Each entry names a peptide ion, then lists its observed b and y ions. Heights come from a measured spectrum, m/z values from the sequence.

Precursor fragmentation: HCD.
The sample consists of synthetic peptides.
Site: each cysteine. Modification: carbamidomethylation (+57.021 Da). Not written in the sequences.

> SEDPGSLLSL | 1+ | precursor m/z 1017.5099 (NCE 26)
886.415 / 34 b9, 801.435 / 12 y8, 799.383 / 100 b8
686.408 / 59 y7, 686.299 / 69 b7, 573.215 / 15 b6
532.334 / 1 y5, 486.183 / 3 b5, 445.302 / 2 y4
429.162 / 1 b4, 332.109 / 3 b3, 219.134 / 2 y2

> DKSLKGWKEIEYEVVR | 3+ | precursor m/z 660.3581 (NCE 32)
1407.727 / 4 y11, 1164.626 / 11 y9, 1072.579 / 9 b9
1036.531 / 50 y8, 943.536 / 10 b8, 907.488 / 60 y7
868.473 / 88 y14^2+, 853.443 / 5 b14^2+, 824.956 / 21 y13^2+
815.441 / 10 b7, 794.404 / 96 y6, 768.414 / 52 y12^2+
739.388 / 7 b12^2+, 704.367 / 24 y11^2+, 675.856 / 4 y10^2+
665.362 / 100 y5, 657.856 / 13 b11^2+, 629.362 / 11 b6
593.335 / 19 b10^2+, 582.817 / 16 y9^2+, 572.340 / 20 b5
536.793 / 37 b9^2+, 518.769 / 4 y8^2+, 502.298 / 33 y4
472.272 / 18 b8^2+, 444.245 / 9 b4, 373.256 / 19 y3
331.161 / 16 b3, 274.187 / 9 y2, 244.129 / 32 b2
175.119 / 48 y1

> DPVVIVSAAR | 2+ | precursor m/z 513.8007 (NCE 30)
814.515 / 19 y8, 715.446 / 79 y7, 623.376 / 2 b6
616.378 / 100 y6, 524.308 / 8 b5, 503.294 / 46 y5
456.287 / 5 y9^2+, 411.224 / 33 b4, 404.225 / 19 y4
317.193 / 5 y3, 312.155 / 65 b3, 246.156 / 1 y2
213.087 / 27 b2, 175.119 / 3 y1

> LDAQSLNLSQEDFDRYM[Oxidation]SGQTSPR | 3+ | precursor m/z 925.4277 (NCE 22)
1331.096 / 5 y23^2+, 1314.617 / 1 b12, 1273.582 / 11 y22^2+
1238.064 / 12 y21^2+, 1174.035 / 97 y20^2+, 1130.519 / 41 y19^2+
1073.977 / 100 y18^2+, 1070.548 / 1 b10, 1065.476 / 5 b18^2+
1042.462 / 4 y9, 1021.960 / 3 b17^2+, 1016.955 / 37 y17^2+
960.413 / 87 y16^2+, 942.489 / 3 b9, 916.897 / 24 y15^2+
866.910 / 2 b15^2+, 855.457 / 13 b8, 852.868 / 12 y14^2+
788.346 / 9 y13^2+, 742.373 / 8 b7, 732.363 / 3 y7
730.833 / 7 y12^2+, 657.299 / 4 y11^2+, 628.330 / 15 b6
599.785 / 6 y10^2+, 515.246 / 11 b5, 428.214 / 19 b4
359.204 / 1 y3, 300.155 / 9 b3, 272.172 / 1 y2
229.118 / 14 b2

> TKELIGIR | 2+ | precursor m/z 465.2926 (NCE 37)
828.530 / 2 y7, 700.435 / 100 y6, 571.393 / 42 y5
472.277 / 1 b4, 458.309 / 21 y4, 414.769 / 3 y7^2+
359.193 / 10 b3, 345.224 / 16 y3, 288.203 / 1 y2
230.150 / 13 b2, 175.119 / 13 y1

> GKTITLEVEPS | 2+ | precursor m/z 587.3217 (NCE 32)
971.541 / 13 b9, 842.498 / 7 b8, 743.430 / 7 b7
614.387 / 5 b6, 501.303 / 3 b5, 400.255 / 4 b4
332.145 / 2 y3, 287.171 / 2 b3, 203.103 / 100 y2
186.124 / 4 b2, 106.050 / 5 y1

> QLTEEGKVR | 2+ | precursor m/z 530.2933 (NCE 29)
818.437 / 100 y7, 717.389 / 30 y6, 588.346 / 35 y5
466.264 / 10 y8^2+, 459.304 / 33 y4, 409.722 / 25 y7^2+
402.282 / 4 y3, 359.198 / 8 y6^2+, 343.198 / 4 b3
274.187 / 10 y2, 242.150 / 18 b2, 175.119 / 19 y1

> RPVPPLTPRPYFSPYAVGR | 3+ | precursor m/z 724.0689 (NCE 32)
1156.579 / 40 y10, 1007.549 / 100 y18^2+, 920.499 / 20 b16^2+
909.489 / 60 y16^2+, 761.467 / 20 b7, 754.922 / 20 b13^2+
662.362 / 20 y6, 507.814 / 60 b9^2+, 175.119 / 40 y1

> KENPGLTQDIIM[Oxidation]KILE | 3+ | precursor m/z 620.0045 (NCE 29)
1356.683 / 5 b12, 1209.647 / 10 b11, 1096.563 / 17 b10
990.554 / 11 y8, 983.479 / 49 b9, 875.527 / 9 y7
868.452 / 8 b8, 855.977 / 31 b15^2+, 799.435 / 100 b14^2+
762.443 / 54 y6, 743.913 / 7 y13^2+, 742.893 / 25 b13^2+
740.394 / 20 b7, 678.845 / 12 b12^2+, 649.359 / 34 y5
639.346 / 51 b6, 610.334 / 2 y10^2+, 605.327 / 5 b11^2+
559.810 / 3 y9^2+, 548.785 / 12 b10^2+, 526.262 / 20 b5
492.243 / 19 b9^2+, 469.241 / 2 b4, 438.267 / 3 y7^2+
434.730 / 4 b8^2+, 381.725 / 19 y6^2+, 372.188 / 30 b3
370.701 / 13 b7^2+, 325.183 / 2 y5^2+, 320.177 / 3 b6^2+
263.635 / 4 b5^2+, 261.145 / 64 y2, 258.145 / 2 b2
148.060 / 86 y1

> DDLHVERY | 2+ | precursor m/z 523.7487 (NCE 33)
816.436 / 8 y6, 709.315 / 3 b6, 703.352 / 64 y5
580.273 / 5 b5, 566.293 / 91 y4, 481.204 / 18 b4
467.225 / 30 y3, 466.235 / 12 y7^2+, 433.212 / 11 b7^2+
408.722 / 46 y6^2+, 352.180 / 100 y5^2+, 338.182 / 12 y2
231.061 / 13 b2, 182.081 / 14 y1

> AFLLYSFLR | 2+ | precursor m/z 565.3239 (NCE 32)
911.535 / 53 y7, 798.451 / 76 y6, 685.367 / 100 y5
522.303 / 28 y4, 445.281 / 3 b4, 435.271 / 6 y3
343.187 / 1 y5^2+, 332.197 / 38 b3, 288.203 / 3 y2
219.113 / 71 b2, 175.119 / 10 y1

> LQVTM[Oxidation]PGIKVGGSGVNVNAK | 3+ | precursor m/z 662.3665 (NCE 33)
1396.791 / 17 y15, 1242.716 / 2 y13, 1129.632 / 21 y12
1001.537 / 37 y11, 936.504 / 4 y19^2+, 902.469 / 58 y10
884.475 / 3 b18^2+, 872.475 / 41 y18^2+, 845.448 / 11 y9
822.941 / 29 y17^2+, 788.426 / 6 y8, 772.417 / 13 y16^2+
701.394 / 6 y7, 698.899 / 81 y15^2+, 650.373 / 4 y14^2+
644.373 / 2 y6, 589.301 / 2 b5, 565.320 / 16 y12^2+
545.304 / 18 y5, 442.266 / 2 b4, 431.261 / 8 y4
341.218 / 8 b3, 332.193 / 26 y3, 242.150 / 100 b2
218.150 / 13 y2, 147.113 / 11 y1